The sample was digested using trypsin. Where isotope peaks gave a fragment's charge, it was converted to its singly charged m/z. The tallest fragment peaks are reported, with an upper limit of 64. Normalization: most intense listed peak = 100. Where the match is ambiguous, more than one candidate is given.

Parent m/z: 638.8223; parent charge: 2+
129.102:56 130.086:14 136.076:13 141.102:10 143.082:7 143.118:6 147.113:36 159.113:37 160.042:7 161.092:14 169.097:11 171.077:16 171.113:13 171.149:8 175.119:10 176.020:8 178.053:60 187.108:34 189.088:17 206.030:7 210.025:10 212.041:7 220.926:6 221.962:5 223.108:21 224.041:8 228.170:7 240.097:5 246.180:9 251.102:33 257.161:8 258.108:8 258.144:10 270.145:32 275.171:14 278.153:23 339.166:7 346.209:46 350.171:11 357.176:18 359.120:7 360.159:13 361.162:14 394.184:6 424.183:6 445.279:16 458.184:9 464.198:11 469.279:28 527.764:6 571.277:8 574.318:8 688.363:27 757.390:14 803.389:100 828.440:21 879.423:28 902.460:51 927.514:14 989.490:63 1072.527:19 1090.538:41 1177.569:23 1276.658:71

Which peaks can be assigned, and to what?
- y1, 147.113
- y2, 275.171
- y3, 346.209
- y4, 445.279
- y5, 574.318
- y6, 688.363
- y7, 803.389
- y8, 902.460
- y9, 989.490
- y10, 1090.538
- y11, 1177.569
- b2, 187.108
- y1-H2O, 129.102
- y1-NH3, 130.086
- y2-H2O, 257.161
- y2-NH3, 258.144
- y10-H2O, 1072.527
- b2-H2O, 169.097
- b3-H2O, 270.145
- b4-H2O, 357.176
- b6-H2O, 571.277
- a2, 159.113
- internal-VA-CO, 143.118
- internal-ST-CO, 161.092
- internal-ST-H2O, 171.077
- internal-VA, 171.113
- internal-ST, 189.088
- internal-DNE, 359.120

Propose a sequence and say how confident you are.
VSTSVDNEVAQK
Match probability: 99%